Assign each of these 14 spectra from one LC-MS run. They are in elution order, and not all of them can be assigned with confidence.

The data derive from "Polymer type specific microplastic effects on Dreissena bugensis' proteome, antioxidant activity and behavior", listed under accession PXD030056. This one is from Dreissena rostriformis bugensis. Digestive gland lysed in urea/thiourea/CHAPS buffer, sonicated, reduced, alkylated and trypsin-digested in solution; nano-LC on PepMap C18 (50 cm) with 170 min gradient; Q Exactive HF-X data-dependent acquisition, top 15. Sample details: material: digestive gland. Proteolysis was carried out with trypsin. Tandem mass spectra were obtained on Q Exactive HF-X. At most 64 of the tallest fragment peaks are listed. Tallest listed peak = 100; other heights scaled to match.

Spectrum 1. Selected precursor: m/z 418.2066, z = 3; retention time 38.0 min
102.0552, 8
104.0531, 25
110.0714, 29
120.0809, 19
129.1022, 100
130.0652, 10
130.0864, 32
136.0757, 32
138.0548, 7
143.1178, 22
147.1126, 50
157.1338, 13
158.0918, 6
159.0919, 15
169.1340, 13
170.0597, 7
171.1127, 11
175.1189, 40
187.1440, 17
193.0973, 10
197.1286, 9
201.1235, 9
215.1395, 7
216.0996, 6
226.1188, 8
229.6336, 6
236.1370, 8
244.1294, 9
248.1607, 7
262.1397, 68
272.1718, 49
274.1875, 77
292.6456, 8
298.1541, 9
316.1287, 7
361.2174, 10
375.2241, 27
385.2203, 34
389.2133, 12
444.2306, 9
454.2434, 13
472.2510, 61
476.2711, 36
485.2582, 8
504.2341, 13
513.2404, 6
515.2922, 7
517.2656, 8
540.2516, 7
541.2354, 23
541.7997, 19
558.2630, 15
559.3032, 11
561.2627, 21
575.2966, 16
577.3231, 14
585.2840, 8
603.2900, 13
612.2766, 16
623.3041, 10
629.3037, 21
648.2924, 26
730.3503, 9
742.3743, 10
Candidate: KWENAM[+15.9949]TIDK with an M+1 precursor
Probability correct: 99%
Explained intensity: 39% | Bond coverage: 7 of 9 | Residues the ladder does not order: K1-W2, E3-N4
Fragment ions:
147.1126 → y1 +K
262.1397 → y2 +D
375.2241 → y3 +I
476.2711 → y4 +T
623.3041 → y5 +M[+15.9949]
158.0918 → b2++ +KW
558.2630 → b4 +EN
629.3037 → b5 +A
129.1022 → y1-H2O
130.0864 → y1-NH3
244.1294 → y2-H2O
229.6336 → y4-H2O++
298.1541 → b2-NH3
540.2516 → b4-H2O
541.2354 → b4-NH3
612.2766 → b5-NH3
102.0552 → imm(E)
104.0531 → imm(M)
159.0919 → imm(W)

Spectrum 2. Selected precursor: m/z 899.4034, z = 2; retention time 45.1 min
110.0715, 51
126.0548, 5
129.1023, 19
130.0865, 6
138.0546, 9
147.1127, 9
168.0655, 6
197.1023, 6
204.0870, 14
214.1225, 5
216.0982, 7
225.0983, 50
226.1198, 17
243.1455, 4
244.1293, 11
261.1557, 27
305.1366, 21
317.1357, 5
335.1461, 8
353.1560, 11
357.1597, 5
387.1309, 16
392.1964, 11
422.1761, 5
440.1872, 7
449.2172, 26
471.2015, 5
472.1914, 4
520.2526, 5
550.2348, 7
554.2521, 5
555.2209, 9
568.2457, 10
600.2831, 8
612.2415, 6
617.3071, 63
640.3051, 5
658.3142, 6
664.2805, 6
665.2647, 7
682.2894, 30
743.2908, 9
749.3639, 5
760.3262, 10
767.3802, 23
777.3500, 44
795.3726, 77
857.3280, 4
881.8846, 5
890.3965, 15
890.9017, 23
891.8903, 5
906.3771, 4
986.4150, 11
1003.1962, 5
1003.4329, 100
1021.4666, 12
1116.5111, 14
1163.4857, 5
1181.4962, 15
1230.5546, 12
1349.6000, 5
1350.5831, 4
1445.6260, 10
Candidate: HSQSQNLPEC[+71.0371]PGGMNK
Probability correct: 70%
Fragment ions:
147.1127 → y1 +K
261.1557 → y2 +N
392.1964 → y3 +M
449.2172 → y4 +G
906.3771 → y8
1003.4329 → y9 +P
1116.5111 → y10 +L
1230.5546 → y11 +N
225.0983 → b2 +HS
353.1560 → b3 +Q
440.1872 → b4 +S
568.2457 → b5 +Q
682.2894 → b6 +N
795.3726 → b7 +L
1021.4666 → b9 +PE
1349.6000 → b12 +C[+71.0371]PG
129.1023 → y1-H2O
130.0865 → y1-NH3
243.1455 → y2-H2O
244.1293 → y2-NH3
986.4150 → y9-NH3
335.1461 → b3-H2O
422.1761 → b4-H2O
550.2348 → b5-H2O
664.2805 → b6-H2O
665.2647 → b6-NH3
197.1023 → a2
767.3802 → a7
890.3965 → parent-H2O++
216.0982 → SQ internal
555.2209 → PEC[+71.0371]PG internal
612.2415 → PEC[+71.0371]PGG internal
110.0715 → imm(H)
890.9017 → parent-H2O++ isotope

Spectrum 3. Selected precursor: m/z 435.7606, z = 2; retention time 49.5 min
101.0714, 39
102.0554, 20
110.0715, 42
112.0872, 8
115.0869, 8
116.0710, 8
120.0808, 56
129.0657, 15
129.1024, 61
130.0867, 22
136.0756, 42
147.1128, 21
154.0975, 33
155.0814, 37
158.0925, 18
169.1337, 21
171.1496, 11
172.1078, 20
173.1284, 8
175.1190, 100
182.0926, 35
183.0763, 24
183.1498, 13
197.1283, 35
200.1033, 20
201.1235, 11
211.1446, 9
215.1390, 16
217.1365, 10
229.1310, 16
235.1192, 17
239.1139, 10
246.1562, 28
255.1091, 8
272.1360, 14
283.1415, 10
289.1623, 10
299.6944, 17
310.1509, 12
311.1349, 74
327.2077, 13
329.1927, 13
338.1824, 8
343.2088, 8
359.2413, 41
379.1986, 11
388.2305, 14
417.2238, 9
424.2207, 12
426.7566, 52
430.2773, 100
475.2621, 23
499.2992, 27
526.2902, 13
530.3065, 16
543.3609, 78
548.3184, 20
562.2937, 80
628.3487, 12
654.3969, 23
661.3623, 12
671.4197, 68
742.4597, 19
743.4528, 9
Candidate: QAQLALAR
Probability correct: 99%
Explained intensity: 47% | Bond coverage: 7 of 7 | From protein: FERM domain-containing protein (DPMN_055454, A0A9D4CQT9) | Residues the ladder does not order: none
Fragment ions:
175.1190 → y1 +R
246.1562 → y2 +A
359.2413 → y3 +L
430.2773 → y4 +A
543.3609 → y5 +L
671.4197 → y6 +Q
742.4597 → y7 +A
200.1033 → b2 +QA
158.0925 → y1-NH3
229.1310 → y2-NH3
654.3969 → y6-NH3
182.0926 → b2-H2O
183.0763 → b2-NH3
310.1509 → b3-H2O
311.1349 → b3-NH3
424.2207 → b4-NH3
101.0714 → a1
172.1078 → a2
426.7566 → parent-H2O++
112.0872 → imm(R-NH3)

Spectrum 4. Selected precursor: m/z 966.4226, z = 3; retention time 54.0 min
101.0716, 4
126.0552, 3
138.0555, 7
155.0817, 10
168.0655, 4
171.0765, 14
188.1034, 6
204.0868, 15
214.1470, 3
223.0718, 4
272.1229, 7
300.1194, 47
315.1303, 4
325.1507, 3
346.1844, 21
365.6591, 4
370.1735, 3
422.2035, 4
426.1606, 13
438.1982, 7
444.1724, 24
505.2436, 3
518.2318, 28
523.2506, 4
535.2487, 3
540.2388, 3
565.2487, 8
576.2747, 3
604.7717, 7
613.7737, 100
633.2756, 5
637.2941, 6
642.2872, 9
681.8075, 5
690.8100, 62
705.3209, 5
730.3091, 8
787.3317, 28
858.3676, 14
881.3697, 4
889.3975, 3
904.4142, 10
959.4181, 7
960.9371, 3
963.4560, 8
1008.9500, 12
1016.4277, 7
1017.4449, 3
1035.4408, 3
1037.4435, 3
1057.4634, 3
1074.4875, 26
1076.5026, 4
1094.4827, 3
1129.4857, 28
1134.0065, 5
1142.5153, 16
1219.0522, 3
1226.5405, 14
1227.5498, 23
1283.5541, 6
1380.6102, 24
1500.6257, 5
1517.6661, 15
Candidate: GSP[+15.9949]GEP[+15.9949]GPP[+15.9949]GPP[+15.9949]GPSGQPGPP[+15.9949]GTAGPDGDNGR
Probability correct: 30%
Fragment ions:
346.1844 → y3 +NGR
518.2318 → y5 +GD
730.3091 → y7 +PD
365.6591 → y7++
787.3317 → y8 +G
858.3676 → y9 +A
959.4181 → y10 +T
1129.4857 → y12 +P[+15.9949]G
565.2487 → y12++
1226.5405 → y13 +P
613.7737 → y13++
1283.5541 → y14 +G
642.2872 → y14++
1380.6102 → y15 +P
690.8100 → y15++
1008.9500 → y22++
1142.5153 → y25++ +PP[+15.9949]G
1227.5498 → y27++ +P[+15.9949]G
315.1303 → b4
444.1724 → b5 +E
881.3697 → b10
604.7717 → y13-H2O++
633.2756 → y14-H2O++
681.8075 → y15-H2O++
1134.0065 → y25-NH3++
426.1606 → b5-H2O
1500.6257 → b17-NH3
155.0817 → GP internal
171.0765 → P[+15.9949]G internal
272.1229 → P[+15.9949]GT internal
300.1194 → P[+15.9949]GE internal
325.1507 → GPP[+15.9949]G internal
370.1735 → PSGQ internal
422.2035 → PGPP[+15.9949]G internal
438.1982 → P[+15.9949]GPP[+15.9949]G internal
523.2506 → PGPP[+15.9949]GT internal
535.2487 → P[+15.9949]GPP[+15.9949]GP internal
540.2388 → P[+15.9949]GPSGQ internal
101.0716 → imm(Q)

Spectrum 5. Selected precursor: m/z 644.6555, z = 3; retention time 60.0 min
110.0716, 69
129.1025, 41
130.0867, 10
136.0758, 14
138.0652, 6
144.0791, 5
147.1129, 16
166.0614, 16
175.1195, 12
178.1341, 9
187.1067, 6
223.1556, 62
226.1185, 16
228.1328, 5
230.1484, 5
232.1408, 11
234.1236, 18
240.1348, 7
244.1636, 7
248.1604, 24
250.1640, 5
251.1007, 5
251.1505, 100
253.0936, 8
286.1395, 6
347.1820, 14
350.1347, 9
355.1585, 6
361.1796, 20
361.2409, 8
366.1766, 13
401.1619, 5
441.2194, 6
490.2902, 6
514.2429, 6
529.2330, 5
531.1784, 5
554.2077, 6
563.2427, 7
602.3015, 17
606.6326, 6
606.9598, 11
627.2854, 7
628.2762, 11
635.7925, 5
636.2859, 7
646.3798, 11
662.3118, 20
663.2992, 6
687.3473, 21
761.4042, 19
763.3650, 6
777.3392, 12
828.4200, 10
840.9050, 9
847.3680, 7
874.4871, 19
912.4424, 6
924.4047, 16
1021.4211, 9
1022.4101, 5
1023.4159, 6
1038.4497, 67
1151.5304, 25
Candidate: LHDYDGNNKLDGVEITK with an M+1 precursor
Probability correct: 99%
Explained intensity: 48% | Bond coverage: 9 of 16 | Residues the ladder does not order: L1-H2, Y4-K9, G12-V13
Fragment ions:
147.1129 → y1 +K
248.1604 → y2 +T
361.2409 → y3 +I
490.2902 → y4 +E
646.3798 → y6 +GV
761.4042 → y7 +D
874.4871 → y8 +L
840.9050 → y15++
251.1505 → b2 +LH
366.1766 → b3 +D
129.1025 → y1-H2O
130.0867 → y1-NH3
230.1484 → y2-H2O
777.3392 → b14-NH3++
223.1556 → a2
253.0936 → HD internal
286.1395 → LDG internal
110.0716 → imm(H)
136.0758 → imm(Y)

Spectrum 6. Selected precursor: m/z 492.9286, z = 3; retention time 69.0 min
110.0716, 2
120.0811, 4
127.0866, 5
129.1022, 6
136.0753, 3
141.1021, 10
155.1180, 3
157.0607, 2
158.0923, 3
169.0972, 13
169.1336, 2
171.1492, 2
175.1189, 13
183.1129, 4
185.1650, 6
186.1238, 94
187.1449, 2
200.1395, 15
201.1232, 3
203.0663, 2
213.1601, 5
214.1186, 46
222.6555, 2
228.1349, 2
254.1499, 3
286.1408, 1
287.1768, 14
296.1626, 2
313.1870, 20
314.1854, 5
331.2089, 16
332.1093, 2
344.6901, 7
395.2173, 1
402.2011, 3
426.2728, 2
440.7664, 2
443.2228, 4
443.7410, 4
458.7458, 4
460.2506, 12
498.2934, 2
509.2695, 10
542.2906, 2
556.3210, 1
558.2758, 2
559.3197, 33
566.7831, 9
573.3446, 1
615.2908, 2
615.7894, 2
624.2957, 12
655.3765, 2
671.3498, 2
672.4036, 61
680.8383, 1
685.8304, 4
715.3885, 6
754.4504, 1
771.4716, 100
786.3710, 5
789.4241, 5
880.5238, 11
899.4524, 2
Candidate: no peptide assigned

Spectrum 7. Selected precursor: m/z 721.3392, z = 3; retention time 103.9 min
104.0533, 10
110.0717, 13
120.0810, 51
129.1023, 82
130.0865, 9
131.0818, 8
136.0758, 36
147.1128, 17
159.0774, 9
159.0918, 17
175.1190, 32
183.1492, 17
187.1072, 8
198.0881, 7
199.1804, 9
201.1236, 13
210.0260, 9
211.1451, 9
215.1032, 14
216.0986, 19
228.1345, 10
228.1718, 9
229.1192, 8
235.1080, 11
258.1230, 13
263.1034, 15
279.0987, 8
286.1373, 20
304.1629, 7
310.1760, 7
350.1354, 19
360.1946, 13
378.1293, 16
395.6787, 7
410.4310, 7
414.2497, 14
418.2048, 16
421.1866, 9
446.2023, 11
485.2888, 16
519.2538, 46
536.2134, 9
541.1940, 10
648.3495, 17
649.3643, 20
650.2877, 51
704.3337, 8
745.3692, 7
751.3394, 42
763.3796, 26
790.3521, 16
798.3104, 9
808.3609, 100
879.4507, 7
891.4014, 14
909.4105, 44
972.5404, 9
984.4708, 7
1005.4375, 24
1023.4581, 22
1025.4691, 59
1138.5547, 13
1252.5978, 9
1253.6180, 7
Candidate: KVWAYDFDLTTGNMTNER with an M+1 precursor
Probability correct: 99%
Explained intensity: 55% | Bond coverage: 12 of 17 | From protein: SMP-30/Gluconolactonase/LRE-like region domain-containing protein (DPMN_144287, A0A9D4GHU7) | Residues the ladder does not order: K1-V2, F7-D8, T10-N13
Fragment ions:
175.1190 → y1 +R
304.1629 → y2 +E
418.2048 → y3 +N
519.2538 → y4 +T
650.2877 → y5 +M
1023.4581 → y9
228.1718 → b2 +KV
414.2497 → b3 +W
485.2888 → b4 +A
648.3495 → b5 +Y
763.3796 → b6 +D
1025.4691 → b8 +FD
1138.5547 → b9 +L
1005.4375 → y9-H2O
211.1451 → b2-NH3
745.3692 → b6-H2O
131.0818 → TG-CO internal
159.0774 → TG internal
198.0881 → TN-H2O internal
201.1236 → DL-CO internal
216.0986 → TN internal
229.1192 → DL internal
235.1080 → AY internal
258.1230 → WA internal
263.1034 → DF internal
279.0987 → YD internal
350.1354 → AYD internal
378.1293 → DFD internal
421.1866 → WAY internal
536.2134 → WAYD internal
541.1940 → YDFD internal
104.0533 → imm(M)
120.0810 → imm(F)
136.0758 → imm(Y)
159.0918 → imm(W)

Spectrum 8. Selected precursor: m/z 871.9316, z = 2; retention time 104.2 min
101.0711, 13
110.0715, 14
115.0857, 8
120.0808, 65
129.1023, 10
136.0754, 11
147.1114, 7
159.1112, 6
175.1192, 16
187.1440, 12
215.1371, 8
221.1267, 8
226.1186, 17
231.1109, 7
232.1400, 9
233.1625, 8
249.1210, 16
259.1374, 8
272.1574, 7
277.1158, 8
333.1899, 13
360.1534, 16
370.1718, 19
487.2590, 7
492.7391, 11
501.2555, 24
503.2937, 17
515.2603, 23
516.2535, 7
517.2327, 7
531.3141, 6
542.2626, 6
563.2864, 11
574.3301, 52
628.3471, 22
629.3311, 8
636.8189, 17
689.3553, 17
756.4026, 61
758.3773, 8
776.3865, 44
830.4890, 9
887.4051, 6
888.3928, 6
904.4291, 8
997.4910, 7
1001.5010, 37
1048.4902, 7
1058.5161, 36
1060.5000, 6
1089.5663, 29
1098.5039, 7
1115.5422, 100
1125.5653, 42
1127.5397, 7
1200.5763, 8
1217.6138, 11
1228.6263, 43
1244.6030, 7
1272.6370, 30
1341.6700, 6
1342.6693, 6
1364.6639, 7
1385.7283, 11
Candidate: EFTFQSGDLWEVRK with an M+1 precursor
Probability correct: 75%
Fragment ions:
147.1114 → y1 +K
531.3141 → y4 +EVR
830.4890 → y6 +LW
1089.5663 → y9 +SGD
1217.6138 → y10 +Q
277.1158 → b2 +EF
129.1023 → y1-H2O
1200.5763 → y10-NH3
360.1534 → b3-H2O
249.1210 → a2
101.0711 → imm(Q)
120.0808 → imm(F)

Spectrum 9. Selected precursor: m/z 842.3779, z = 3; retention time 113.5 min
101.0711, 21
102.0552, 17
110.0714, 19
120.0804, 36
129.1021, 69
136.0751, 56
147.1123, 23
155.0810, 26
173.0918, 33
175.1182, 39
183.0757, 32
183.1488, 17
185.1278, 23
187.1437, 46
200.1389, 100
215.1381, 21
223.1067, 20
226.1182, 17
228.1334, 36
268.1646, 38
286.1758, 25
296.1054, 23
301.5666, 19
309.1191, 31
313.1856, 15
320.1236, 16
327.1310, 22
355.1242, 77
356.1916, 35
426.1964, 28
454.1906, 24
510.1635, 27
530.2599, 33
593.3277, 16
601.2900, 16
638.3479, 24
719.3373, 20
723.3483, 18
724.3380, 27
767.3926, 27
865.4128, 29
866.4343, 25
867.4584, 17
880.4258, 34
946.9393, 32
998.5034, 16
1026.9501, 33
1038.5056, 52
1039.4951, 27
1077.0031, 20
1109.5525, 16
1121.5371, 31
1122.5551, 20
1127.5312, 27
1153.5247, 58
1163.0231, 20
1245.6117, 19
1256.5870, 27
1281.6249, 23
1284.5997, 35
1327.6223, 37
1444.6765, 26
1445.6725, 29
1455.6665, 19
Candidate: EAGDVC[+57.0215]YADVYKDGTGVC[+57.0215]EFLR with an M+1 precursor
Probability correct: 90%
Explained intensity: 36% | Bond coverage: 10 of 21 | From protein: RRM domain-containing protein (DPMN_009222, A0A9D4N0V1) | Residues the ladder does not order: E1-V5, A8-V10, G14-T15, G16-V17, C18-L21
Fragment ions:
175.1182 → y1 +R
724.3380 → y5
880.4258 → y7 +GV
1038.5056 → y9 +GT
1153.5247 → y10 +D
1281.6249 → y11 +K
1444.6765 → y12 +Y
865.4128 → y15++ +ADV
946.9393 → y16++ +Y
1026.9501 → y17++ +C[+57.0215]
183.0757 → b2-H2O
355.1242 → b4-H2O
454.1906 → b5-H2O
102.0552 → a1
173.0918 → a2
510.1635 → C[+57.0215]YAD internal
120.0804 → imm(F)
136.0751 → imm(Y)
1445.6725 → y12 isotope

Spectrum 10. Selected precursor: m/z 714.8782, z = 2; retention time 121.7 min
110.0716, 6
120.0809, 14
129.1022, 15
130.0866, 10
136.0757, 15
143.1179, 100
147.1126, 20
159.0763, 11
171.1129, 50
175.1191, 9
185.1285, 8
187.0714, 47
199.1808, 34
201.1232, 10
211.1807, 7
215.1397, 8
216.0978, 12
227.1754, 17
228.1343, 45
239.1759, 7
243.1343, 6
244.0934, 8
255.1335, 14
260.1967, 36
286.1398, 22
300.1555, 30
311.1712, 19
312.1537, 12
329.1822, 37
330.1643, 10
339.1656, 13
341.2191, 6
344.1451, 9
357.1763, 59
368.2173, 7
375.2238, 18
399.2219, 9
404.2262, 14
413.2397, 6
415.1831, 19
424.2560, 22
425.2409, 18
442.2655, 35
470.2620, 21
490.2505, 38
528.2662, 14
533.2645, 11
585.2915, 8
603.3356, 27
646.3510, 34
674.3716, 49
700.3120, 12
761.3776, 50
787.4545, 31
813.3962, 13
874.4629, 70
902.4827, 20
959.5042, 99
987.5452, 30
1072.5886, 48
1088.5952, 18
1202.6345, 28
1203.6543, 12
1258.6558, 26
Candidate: no reliable match

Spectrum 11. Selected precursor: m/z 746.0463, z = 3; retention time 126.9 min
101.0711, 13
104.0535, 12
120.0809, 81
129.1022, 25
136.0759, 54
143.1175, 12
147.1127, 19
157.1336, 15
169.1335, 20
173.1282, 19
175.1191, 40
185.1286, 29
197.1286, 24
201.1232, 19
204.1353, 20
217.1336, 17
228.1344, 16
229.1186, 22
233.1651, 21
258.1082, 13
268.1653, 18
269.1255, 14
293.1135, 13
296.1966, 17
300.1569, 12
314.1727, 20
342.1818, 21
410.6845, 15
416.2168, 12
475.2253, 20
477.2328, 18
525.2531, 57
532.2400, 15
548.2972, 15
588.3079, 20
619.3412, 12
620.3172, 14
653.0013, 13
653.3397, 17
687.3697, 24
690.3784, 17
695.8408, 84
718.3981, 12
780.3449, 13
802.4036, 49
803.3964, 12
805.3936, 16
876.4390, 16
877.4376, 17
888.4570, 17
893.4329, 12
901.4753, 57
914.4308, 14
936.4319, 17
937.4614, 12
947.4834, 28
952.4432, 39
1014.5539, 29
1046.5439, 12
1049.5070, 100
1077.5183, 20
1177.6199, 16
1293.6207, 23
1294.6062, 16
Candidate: LDAPVVSYPPFPGNESNYLR with an M+1 precursor
Probability correct: 85%
Explained intensity: 40% | Bond coverage: 7 of 19 | Residues the ladder does not order: L1-D2, P4-Y8, P10-F11, G13-L19
Fragment ions:
175.1191 → y1 +R
952.4432 → y8
1049.5070 → y9 +P
525.2531 → y9++
1293.6207 → y11 +PF
695.8408 → y12++ +P
229.1186 → b2 +LD
300.1569 → b3 +A
201.1232 → a2
268.1653 → APV internal
269.1255 → PGN internal
296.1966 → PVV internal
342.1818 → PPF internal
120.0809 → imm(F)
136.0759 → imm(Y)

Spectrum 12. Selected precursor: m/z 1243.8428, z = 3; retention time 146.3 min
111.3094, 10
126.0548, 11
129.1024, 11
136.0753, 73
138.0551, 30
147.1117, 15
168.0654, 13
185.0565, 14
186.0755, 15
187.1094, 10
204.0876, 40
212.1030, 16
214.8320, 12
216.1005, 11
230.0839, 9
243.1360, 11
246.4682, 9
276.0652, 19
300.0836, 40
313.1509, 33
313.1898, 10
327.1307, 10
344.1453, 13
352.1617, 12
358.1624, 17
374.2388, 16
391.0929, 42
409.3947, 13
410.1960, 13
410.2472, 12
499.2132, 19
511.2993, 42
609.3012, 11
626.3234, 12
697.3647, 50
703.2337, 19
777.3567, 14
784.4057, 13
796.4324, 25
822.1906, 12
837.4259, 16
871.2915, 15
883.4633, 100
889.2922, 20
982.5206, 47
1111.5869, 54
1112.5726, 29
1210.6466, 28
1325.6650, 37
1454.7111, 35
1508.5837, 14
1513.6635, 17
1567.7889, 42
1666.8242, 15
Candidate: DC[+57.0215]DPNTGEADDEGYDDEYVLEDVEVSVADHVQK with an M+2 precursor
Probability correct: 85%
Explained intensity: 69% | Bond coverage: 17 of 32 | From protein: Coatomer subunit gamma (DPMN_129937, A0A9D4JYQ5) | Residues the ladder does not order: D1-C2, P4-T6, G7-E8, A9-V19, V31-Q32
Fragment ions:
147.1117 → y1 +K
374.2388 → y3 +VQ
511.2993 → y4 +H
626.3234 → y5 +D
697.3647 → y6 +A
796.4324 → y7 +V
883.4633 → y8 +S
982.5206 → y9 +V
1111.5869 → y10 +E
1210.6466 → y11 +V
1325.6650 → y12 +D
1454.7111 → y13 +E
1567.7889 → y14 +L
784.4057 → y14++
276.0652 → b2 +DC[+57.0215]
391.0929 → b3 +D
703.2337 → b6 +PNT
889.2922 → b8 +GE
129.1024 → y1-H2O
609.3012 → y5-NH3
871.2915 → b8-H2O
187.1094 → VS internal
212.1030 → PN internal
243.1360 → LE internal
313.1509 → PNT internal
327.1307 → DPN internal
344.1453 → EDV internal
352.1617 → DHV internal
358.1624 → LED internal
499.2132 → PNTGE internal
136.0753 → imm(Y)

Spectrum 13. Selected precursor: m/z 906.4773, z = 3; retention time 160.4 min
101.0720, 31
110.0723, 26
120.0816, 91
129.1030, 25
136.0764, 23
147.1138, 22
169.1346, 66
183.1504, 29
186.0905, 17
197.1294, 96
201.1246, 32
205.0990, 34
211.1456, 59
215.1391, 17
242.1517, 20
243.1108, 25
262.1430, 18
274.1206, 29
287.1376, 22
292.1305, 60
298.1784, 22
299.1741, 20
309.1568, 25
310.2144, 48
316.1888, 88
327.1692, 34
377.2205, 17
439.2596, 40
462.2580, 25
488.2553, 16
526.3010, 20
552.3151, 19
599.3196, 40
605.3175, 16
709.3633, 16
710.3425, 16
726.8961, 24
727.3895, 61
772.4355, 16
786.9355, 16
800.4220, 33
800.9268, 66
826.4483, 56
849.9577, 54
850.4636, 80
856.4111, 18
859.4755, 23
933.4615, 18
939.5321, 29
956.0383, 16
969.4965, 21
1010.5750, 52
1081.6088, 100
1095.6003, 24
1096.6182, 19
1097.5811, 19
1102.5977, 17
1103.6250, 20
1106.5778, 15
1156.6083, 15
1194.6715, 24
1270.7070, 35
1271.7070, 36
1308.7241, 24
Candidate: FGSLTSQNFQGLQNIAAIVQHSIDK with an M+1 precursor
Probability correct: 95%
Explained intensity: 37% | Bond coverage: 12 of 24 | From protein: 26S proteasome non-ATPase regulatory subunit 9 (DPMN_075751, A0A9D4BPR3) | Residues the ladder does not order: F1-G2, T5-Q13, N14-I15, V19-Q20, S22-I23
Fragment ions:
147.1138 → y1 +K
262.1430 → y2 +D
462.2580 → y4 +SI
599.3196 → y5 +H
826.4483 → y7 +VQ
939.5321 → y8 +I
1010.5750 → y9 +A
1081.6088 → y10 +A
1308.7241 → y12 +NI
1156.6083 → y21++
205.0990 → b2 +FG
292.1305 → b3 +S
129.1030 → y1-H2O
709.3633 → y6-H2O
710.3425 → y6-NH3
859.4755 → y16-NH3++
1097.5811 → y20-NH3++
274.1206 → b3-H2O
488.2553 → b5-H2O
299.1741 → QGL internal
101.0720 → imm(Q)
110.0723 → imm(H)
120.0816 → imm(F)

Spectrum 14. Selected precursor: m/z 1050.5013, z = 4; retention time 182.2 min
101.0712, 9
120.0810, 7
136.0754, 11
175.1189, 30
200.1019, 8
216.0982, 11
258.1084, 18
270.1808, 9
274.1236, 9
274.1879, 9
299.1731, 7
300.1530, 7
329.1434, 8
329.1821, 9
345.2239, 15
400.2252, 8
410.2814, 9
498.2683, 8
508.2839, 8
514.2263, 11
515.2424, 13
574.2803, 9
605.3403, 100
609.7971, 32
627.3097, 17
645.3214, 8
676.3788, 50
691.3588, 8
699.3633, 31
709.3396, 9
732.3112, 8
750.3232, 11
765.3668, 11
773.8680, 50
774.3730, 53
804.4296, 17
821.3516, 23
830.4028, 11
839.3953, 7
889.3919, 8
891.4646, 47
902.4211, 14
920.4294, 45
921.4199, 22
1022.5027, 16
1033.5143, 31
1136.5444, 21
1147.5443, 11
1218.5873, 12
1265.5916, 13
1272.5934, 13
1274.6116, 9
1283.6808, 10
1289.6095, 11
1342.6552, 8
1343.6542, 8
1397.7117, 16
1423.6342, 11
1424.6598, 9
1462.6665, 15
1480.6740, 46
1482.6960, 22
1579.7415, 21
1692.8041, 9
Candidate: LC[+71.0371]GSGFQAVVNAAQEMMLGESQIALVGGTENMSQAPYAVR
Probability correct: 25%
Fragment ions:
175.1189 → y1 +R
274.1879 → y2 +V
345.2239 → y3 +A
508.2839 → y4 +Y
605.3403 → y5 +P
676.3788 → y6 +A
804.4296 → y7 +Q
891.4646 → y8 +S
1022.5027 → y9 +M
1136.5444 → y10 +N
1265.5916 → y11 +E
1423.6342 → y13 +GT
1480.6740 → y14 +G
1579.7415 → y15 +V
1692.8041 → y16 +L
1033.5143 → b10
1147.5443 → b11 +N
1218.5873 → b12 +A
1289.6095 → b13 +A
1462.6665 → y14-H2O
1482.6960 → y28-NH3++
1272.5934 → b13-NH3
200.1019 → QA internal
216.0982 → SQ internal
258.1084 → QE internal
270.1808 → AVV internal
300.1530 → LGE internal
329.1434 → AQE internal
329.1821 → SQI internal
101.0712 → imm(Q)
120.0810 → imm(F)
136.0754 → imm(Y)